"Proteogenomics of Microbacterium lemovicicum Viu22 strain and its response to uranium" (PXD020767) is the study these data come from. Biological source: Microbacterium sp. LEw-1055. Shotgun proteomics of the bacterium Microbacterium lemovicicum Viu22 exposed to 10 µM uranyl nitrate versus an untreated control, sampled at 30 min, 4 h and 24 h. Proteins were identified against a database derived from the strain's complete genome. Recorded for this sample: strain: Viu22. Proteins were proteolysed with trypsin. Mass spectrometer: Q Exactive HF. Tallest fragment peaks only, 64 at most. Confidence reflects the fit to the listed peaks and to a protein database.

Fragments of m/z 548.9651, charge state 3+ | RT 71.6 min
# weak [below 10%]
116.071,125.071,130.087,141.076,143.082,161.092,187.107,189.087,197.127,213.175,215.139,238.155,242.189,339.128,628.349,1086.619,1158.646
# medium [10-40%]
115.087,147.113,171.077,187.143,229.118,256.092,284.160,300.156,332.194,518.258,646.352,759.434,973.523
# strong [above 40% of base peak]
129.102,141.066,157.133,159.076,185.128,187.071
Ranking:
1. ADSTLALDVLKADGQK | confident
Molecular formula: C70H121N19O26
Calculated monoisotopic mass: 1643.8730 Da
Explained intensity: 48%
Order not fixed by the main ion series: A1-D2, S3-A6, D8-V9, A12-D13, G14-Q15
Annotated peaks: y1-18 (129.102), y1-17 (130.087), y1 (147.113), a2 (159.076), b2 (187.071), b3-18 (256.092), int ALD (300.156), y3 (332.194), y5 (518.258), y6-18 (628.349), y6 (646.352), y7 (759.434), y9 (973.523), y10 (1086.619)